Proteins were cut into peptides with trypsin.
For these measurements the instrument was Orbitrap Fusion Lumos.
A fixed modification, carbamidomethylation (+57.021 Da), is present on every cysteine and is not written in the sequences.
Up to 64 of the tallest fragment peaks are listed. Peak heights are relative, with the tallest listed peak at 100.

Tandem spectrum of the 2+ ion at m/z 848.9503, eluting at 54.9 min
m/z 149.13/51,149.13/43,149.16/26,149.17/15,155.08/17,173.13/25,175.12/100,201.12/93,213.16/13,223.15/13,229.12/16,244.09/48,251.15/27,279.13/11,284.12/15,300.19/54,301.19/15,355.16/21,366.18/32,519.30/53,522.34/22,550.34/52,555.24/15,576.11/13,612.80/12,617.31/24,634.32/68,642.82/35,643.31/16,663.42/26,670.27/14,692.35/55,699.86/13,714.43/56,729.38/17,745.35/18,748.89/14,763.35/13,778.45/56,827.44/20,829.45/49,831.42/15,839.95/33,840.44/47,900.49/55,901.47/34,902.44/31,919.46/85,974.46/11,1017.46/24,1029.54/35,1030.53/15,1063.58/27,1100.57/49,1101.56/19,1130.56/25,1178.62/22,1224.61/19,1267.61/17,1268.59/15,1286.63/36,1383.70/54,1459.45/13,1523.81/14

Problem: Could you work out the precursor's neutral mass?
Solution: Taking the proton mass 1.00728 off the m/z and then multiplying by 2 gives 1695.886 Da.

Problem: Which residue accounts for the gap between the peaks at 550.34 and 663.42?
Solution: The observed gap, 113.08, agrees with the residue mass of leucine or isoleucine (L/I), 113.08.

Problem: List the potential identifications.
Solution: TVVLHIDGLDDTSRR
Match confidence: 0.99

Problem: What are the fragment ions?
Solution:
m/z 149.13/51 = ?,149.13/43 = ?,149.16/26 = ?,149.17/15 = ?,155.08/17 = ?,173.13/25 = a2,175.12/100 = y1,201.12/93 = b2,213.16/13 = int. VL,223.15/13 = int. LH-CO,229.12/16 = int. ID,244.09/48 = ?,251.15/27 = int. LH,279.13/11 = ?,284.12/15 = ?,300.19/54 = b3,301.19/15 = ?,355.16/21 = ?,366.18/32 = int. HID,519.30/53 = y4,522.34/22 = a5,550.34/52 = b5,555.24/15 = ?,576.11/13 = ?,612.80/12 = ?,617.31/24 = y5-NH3,634.32/68 = y5,642.82/35 = y11²⁺,643.31/16 = ?,663.42/26 = b6,670.27/14 = ?,692.35/55 = ?,699.86/13 = ?,714.43/56 = ?,729.38/17 = ?,745.35/18 = ?,748.89/14 = y13²⁺,763.35/13 = ?,778.45/56 = b7,827.44/20 = ?,829.45/49 = ?,831.42/15 = ?,839.95/33 = p-H2O²⁺,840.44/47 = p-NH3²⁺,900.49/55 = ?,901.47/34 = ?,902.44/31 = y8-NH3,919.46/85 = y8,974.46/11 = ?,1017.46/24 = y9-NH3,1029.54/35 = ?,1030.53/15 = ?,1063.58/27 = b10,1100.57/49 = ?,1101.56/19 = ?,1130.56/25 = y10-NH3,1178.62/22 = b11,1224.61/19 = ?,1267.61/17 = y11-NH3,1268.59/15 = ?,1286.63/36 = ?,1383.70/54 = ?,1459.45/13 = ?,1523.81/14 = ?

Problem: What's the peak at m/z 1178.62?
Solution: It is b11 at m/z 1178.62: the first 11 residues (TVVLHIDGLDD), charge 1+.